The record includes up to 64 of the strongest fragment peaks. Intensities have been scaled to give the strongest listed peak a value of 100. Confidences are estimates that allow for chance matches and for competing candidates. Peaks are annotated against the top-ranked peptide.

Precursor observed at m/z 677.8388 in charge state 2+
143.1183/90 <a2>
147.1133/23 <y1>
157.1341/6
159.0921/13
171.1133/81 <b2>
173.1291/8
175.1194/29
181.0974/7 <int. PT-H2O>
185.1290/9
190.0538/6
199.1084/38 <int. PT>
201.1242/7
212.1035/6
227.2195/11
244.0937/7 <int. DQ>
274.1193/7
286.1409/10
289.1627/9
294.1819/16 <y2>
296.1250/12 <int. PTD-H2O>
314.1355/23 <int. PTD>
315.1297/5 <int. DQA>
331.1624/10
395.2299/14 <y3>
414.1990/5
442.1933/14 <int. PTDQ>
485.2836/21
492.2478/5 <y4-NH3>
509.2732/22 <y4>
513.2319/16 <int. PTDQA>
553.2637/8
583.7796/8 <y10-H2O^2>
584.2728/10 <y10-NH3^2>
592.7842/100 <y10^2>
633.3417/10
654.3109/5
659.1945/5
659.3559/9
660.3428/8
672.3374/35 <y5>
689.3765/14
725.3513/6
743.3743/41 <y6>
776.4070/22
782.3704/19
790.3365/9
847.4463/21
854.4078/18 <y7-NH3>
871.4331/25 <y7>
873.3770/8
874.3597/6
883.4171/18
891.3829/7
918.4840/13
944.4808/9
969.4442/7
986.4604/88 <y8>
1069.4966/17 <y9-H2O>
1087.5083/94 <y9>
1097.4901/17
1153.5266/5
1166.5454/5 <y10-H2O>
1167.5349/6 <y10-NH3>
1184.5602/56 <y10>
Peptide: AVPTDQAYNTFK
Estimated probability: 99%
Mods: none
Calculated monoisotopic mass: 1353.6565 Da
Error: +4.8 ppm
Explained intensity: 70%
Bond coverage: 10 of 11
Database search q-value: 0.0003

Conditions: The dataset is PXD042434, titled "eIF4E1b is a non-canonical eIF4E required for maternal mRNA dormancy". Taxon: Danio rerio. The protease used was trypsin. Acquired with HCD fragmentation.